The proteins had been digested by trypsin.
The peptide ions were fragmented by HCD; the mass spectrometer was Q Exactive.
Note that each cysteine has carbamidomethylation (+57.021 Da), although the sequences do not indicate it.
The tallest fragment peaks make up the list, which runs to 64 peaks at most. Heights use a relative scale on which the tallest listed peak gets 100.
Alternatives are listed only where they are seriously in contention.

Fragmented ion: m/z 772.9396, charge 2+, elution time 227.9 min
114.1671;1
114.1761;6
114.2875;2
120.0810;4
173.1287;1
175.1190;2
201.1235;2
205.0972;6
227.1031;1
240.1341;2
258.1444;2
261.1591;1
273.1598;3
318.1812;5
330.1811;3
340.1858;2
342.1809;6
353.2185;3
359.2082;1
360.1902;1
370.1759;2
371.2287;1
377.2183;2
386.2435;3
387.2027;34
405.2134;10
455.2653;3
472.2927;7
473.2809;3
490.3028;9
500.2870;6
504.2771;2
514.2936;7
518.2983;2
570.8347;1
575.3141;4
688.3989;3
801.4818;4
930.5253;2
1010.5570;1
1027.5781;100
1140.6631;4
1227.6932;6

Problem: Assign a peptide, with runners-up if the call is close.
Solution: FGLSIPELLATVER
Estimated probability: 0.99

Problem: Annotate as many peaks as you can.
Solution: immonium F (120.08), internal-LS-CO (173.13), y1 (175.12), internal-LS (201.12), b2 (205.10), internal-PE (227.10), internal-GLS-H2O (240.13), internal-GLS (258.14), b3 (318.18), internal-IPE (340.19), internal-GLSI (371.23), a4 (377.22), b4-H2O (387.20), b4 (405.21), a5 (490.30), b5-H2O (500.29), y4 (504.28), y9 2+ (514.29), b5 (518.30), y10 2+ (570.83), y5 (575.31), y6 (688.40), y7 (801.48), y8 (930.53), y9-NH3 (1010.56), y9 (1027.58), y10 (1140.66), y11 (1227.69)